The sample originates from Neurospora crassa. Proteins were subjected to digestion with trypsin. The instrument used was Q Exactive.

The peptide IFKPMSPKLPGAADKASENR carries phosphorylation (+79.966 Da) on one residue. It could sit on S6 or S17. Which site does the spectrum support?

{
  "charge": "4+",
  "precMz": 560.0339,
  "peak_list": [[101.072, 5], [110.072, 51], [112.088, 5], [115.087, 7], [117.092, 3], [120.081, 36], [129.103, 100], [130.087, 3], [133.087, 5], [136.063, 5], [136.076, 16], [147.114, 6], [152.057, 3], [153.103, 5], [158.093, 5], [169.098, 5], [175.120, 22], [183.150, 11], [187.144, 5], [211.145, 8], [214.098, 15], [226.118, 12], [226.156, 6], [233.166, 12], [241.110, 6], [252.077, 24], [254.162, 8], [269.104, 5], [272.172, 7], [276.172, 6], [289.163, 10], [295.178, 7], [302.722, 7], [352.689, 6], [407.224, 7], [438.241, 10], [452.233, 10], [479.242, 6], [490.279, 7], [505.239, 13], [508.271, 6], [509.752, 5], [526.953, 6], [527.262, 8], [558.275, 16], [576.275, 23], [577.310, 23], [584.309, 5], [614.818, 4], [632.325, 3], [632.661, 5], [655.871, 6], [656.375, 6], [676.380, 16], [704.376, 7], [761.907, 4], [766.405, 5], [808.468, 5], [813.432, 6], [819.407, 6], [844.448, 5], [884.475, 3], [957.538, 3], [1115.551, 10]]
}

The modification is on S6: IFKPMS[Phospho]PKLPGAADKASENR. S6 fits y4 at 505.239, y11(2+) at 558.275 and y5 at 576.275; the alternative, S17, fails to.

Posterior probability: 99%
Labelled peaks:
- 112.09: imm R-NH3
- 120.08: imm F
- 158.09: y1-NH3
- 175.12: y1
- 226.12: int(PGA)
- 233.17: a2
- 289.16: y2
- 352.69: y6(2+)
- 505.24: y4
- 509.75: y10(2+)
- 558.28: y11(2+)
- 576.28: y5
- 614.82: y12(2+)
- 704.38: y6
- 761.91: y15-H3PO4(2+)
- 819.41: y7
- 1115.55: y11